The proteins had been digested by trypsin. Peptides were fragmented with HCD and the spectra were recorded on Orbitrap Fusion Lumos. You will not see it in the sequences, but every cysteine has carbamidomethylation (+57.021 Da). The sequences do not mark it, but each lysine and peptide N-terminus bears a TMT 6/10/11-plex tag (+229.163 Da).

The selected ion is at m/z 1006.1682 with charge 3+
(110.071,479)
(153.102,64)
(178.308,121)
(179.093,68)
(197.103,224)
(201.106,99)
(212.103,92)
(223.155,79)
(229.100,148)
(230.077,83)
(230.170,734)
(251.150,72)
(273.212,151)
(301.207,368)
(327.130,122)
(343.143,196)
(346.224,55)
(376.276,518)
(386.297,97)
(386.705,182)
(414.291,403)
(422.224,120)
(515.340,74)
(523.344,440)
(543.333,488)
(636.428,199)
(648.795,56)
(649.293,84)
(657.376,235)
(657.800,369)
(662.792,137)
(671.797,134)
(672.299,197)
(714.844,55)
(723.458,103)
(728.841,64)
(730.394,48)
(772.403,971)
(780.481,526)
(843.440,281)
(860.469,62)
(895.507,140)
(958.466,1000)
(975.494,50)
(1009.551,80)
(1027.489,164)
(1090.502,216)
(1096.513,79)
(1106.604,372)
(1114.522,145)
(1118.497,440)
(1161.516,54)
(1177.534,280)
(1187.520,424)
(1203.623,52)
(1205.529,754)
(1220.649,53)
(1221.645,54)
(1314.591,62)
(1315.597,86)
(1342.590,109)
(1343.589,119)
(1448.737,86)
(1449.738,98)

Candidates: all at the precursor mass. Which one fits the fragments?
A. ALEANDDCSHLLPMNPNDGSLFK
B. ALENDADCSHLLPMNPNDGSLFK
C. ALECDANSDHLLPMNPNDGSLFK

Option B.

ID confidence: 99%
Interpreted peaks: b7 at 958.466, b5 at 772.403, b9 at 1205.529, intact tag at 230.170, y5 at 780.481, y1 at 376.276, b3 at 543.333, imm(H) at 110.071, y2 at 523.344, b8 at 1118.497, b9-H2O at 1187.520, b2 at 414.291, y8 at 1106.604, b1 at 301.207, b6 at 843.440, a9 at 1177.534, b4 at 657.376, a8 at 1090.502, y3 at 636.428, b10(2+) iso1 at 672.299, int. PMN at 343.143, a1 at 273.212, int. PM at 229.100, y6 at 895.507, b10-H2O(2+) at 662.792, b10(2+) at 671.797, int. PND at 327.130, b10 iso1 at 1343.589, b10 at 1342.590, y4 at 723.458, int. PM-CO at 201.106, y11 iso1 at 1449.738, a2 at 386.297, int. NP at 212.103, a10 iso1 at 1315.597, y11 at 1448.737, int. ND at 230.077, y7 at 1009.551, int. HL-CO at 223.155, a3 at 515.340, int. HL at 251.150, a10 at 1314.591, y9 iso1 at 1221.645, y9 at 1220.649, y9-NH3 at 1203.623